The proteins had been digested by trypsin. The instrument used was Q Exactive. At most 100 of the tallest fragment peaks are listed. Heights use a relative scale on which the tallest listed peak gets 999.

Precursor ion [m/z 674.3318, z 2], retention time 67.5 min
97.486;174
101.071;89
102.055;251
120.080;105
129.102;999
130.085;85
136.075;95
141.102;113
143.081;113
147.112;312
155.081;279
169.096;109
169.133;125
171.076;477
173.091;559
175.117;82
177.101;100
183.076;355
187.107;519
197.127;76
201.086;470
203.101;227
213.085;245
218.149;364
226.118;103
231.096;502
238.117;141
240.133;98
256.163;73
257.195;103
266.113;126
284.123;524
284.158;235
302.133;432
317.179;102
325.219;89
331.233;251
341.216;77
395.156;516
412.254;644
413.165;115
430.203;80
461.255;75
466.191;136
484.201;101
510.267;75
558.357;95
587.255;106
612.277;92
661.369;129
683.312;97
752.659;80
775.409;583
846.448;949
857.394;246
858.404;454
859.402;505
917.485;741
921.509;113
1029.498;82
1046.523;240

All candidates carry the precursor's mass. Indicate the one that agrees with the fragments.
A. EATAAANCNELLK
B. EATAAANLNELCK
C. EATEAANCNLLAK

Final answer: C, EATEAANCNLLAK.

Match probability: 99%
Ion assignments: 102.06 [a1], 129.10 [y1-18], 130.09 [y1-17], 143.08 [internal AA], 147.11 [y1], 173.09 [a2], 183.08 [b2-18], 201.09 [b2], 203.10 [internal TE-28], 213.09 [internal TE-18], 218.15 [y2], 231.10 [internal TE], 284.12 [b3-18], 302.13 [b3], 331.23 [y3], 341.22 [internal NLL], 412.25 [internal NLLA], 413.17 [b4-18], 484.20 [b5-18], 558.36 [y5], 661.37 [y6], 775.41 [y7], 846.45 [y8], 917.49 [y9], 1029.50 [y10-17], 1046.52 [y10]